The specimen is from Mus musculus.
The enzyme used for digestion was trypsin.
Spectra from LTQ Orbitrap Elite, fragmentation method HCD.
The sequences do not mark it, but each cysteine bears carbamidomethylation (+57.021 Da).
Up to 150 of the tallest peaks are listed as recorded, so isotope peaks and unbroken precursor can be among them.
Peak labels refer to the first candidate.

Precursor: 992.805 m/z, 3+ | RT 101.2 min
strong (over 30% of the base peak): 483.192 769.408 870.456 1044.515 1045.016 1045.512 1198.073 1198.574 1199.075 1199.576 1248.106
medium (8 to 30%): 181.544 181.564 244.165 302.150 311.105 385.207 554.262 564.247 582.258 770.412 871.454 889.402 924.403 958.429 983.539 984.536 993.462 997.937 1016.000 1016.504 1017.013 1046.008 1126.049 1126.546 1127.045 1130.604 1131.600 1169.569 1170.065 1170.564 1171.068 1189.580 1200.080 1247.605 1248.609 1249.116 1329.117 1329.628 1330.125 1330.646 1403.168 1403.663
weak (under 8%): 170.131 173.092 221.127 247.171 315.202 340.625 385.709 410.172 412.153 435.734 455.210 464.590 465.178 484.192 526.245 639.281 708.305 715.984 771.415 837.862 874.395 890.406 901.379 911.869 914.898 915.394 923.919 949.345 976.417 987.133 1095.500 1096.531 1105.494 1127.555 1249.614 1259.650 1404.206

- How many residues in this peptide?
  It has 26 residues.

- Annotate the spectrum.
  m/z 173.09: b2
m/z 244.17: y2
m/z 302.15: b3-H2O
m/z 311.11: internal FM(diox)
m/z 315.20: y3
m/z 385.21: y7++
m/z 385.71: y7++ iso1
m/z 410.17: internal FM(diox)V
m/z 412.15: internal TFM(diox)
m/z 435.73: y8++
m/z 455.21: internal PVEE
m/z 465.18: b4-H2O
m/z 483.19: b4
m/z 484.19: b4 iso1
m/z 554.26: a5
m/z 564.25: b5-H2O
m/z 582.26: b5
m/z 639.28: b6
m/z 708.31: b7-H2O
m/z 769.41: y7
m/z 770.41: y7 iso1
m/z 771.42: y7 iso2
m/z 870.46: y8
m/z 871.45: y8 iso1
m/z 914.90: b16-H2O++
m/z 915.39: b16-H2O++ iso1
m/z 983.54: y9
m/z 984.54: y9 iso1
m/z 987.13: parent-NH3+++
m/z 1016.00: y17++
m/z 1016.50: y17++ iso1
m/z 1017.01: y17++ iso2
m/z 1044.52: y18++
m/z 1045.02: y18++ iso1
m/z 1045.51: y18++ iso2
m/z 1046.01: y18++ iso3
m/z 1095.50: b19-H2O++
m/z 1126.05: y19++
m/z 1126.55: y19++ iso1
m/z 1127.05: y19++ iso2
m/z 1127.56: y19++ iso3
m/z 1130.60: y10
m/z 1131.60: y10 iso1
m/z 1169.57: y20++
m/z 1170.07: y20++ iso1
m/z 1170.56: y20++ iso2
m/z 1171.07: y20++ iso3
m/z 1198.07: y21++
m/z 1198.57: y21++ iso1
m/z 1199.08: y21++ iso2
m/z 1199.58: y21++ iso3
m/z 1247.61: y22++
m/z 1248.11: y22++ iso1
m/z 1248.61: y22++ iso2
m/z 1249.12: y22++ iso3
m/z 1259.65: y11
m/z 1329.12: y23++
m/z 1329.63: y23++ iso1
m/z 1330.13: y23++ iso2

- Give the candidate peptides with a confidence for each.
  1. ATFM(diox)VGSYGPRPEEYEFLTPVEEAPK [90%]

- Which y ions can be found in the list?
  y2, y3, y7, y8, y9, y10, y11, y17, y18, y19, y20, y21, y22 and y23.